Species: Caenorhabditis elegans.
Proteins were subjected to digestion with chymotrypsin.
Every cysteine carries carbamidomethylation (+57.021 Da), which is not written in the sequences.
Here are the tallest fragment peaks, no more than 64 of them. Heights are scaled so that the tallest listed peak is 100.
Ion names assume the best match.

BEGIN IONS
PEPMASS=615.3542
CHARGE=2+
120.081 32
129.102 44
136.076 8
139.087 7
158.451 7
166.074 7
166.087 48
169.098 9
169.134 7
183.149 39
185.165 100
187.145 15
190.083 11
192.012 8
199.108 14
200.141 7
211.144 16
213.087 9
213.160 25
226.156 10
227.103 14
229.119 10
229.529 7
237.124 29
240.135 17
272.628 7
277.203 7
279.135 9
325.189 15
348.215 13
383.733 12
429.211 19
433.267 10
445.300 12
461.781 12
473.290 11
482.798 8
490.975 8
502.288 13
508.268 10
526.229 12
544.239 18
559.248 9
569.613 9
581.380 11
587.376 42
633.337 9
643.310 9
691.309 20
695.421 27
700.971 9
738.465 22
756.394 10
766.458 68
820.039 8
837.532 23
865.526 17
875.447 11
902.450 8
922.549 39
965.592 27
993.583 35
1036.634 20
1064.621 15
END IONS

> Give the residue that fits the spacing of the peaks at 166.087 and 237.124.
Subtraction gives 71.037, which matches the residue mass of alanine (A) (71.037).

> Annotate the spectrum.
166.087,y1 +F
237.124,y2 +A
581.380,b5
695.421,b7 +GG
348.215,b7²⁺
766.458,b8 +A
383.733,b8²⁺
865.526,b9 +V
433.267,b9²⁺
922.549,b10 +G
461.781,b10²⁺
993.583,b11 +A
1064.621,b12 +A
738.465,a8
837.532,a9
965.592,a11
1036.634,a12
120.081,immonium F

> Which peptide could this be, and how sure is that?
RTPLLGGAVGAAF
Estimated probability: 99%
Runners-up: none

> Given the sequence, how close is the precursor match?
Calculated m/z 615.3537 implies an error of +0.8 ppm.